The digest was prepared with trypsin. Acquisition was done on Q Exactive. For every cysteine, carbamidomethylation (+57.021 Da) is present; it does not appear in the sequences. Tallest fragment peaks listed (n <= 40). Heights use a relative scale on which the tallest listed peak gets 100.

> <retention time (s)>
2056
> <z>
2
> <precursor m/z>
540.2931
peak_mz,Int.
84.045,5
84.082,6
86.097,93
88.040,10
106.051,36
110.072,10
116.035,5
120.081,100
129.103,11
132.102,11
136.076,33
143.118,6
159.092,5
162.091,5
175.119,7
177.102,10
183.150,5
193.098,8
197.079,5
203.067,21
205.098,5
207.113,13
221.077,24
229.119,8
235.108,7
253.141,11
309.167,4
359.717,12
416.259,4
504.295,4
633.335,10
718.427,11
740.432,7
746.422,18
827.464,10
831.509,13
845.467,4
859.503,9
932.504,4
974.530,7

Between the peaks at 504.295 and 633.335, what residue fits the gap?
The difference is 129.040, which corresponds to glutamate (E), residue mass 129.043.

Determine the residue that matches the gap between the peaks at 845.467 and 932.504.
The distance between the peaks is 87.037, which fits the residue mass of serine (S), 87.032.

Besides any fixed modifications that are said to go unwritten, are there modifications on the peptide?
None.

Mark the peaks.
120.08 = imm. F, 86.10 = imm. L/I, 106.05 = y1, 221.08 = y2, 203.07 = y2-H2O, 746.42 = b6, 831.51 = a7, 207.11 = a2, 718.43 = a6, 88.04 = y1-H2O, 827.46 = y7-H2O, 633.34 = b5, 859.50 = b7, 229.12 = internal-LD, 235.11 = b2, 974.53 = b8, 84.05 = imm. E-H2O, 845.47 = y7, 932.50 = y8, 504.30 = b4

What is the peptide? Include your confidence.
#1 FSIRELLDS (very high)

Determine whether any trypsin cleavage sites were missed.
1 altogether: after R4.

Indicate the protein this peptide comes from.
Putative Peptidase S49, signal peptide peptidase SppA (NITMOv2_0360, A0A0K2G741), residues 269 to 277.

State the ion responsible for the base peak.
At m/z 120.081: imm. F, corresponding to the immonium ion of phenylalanine.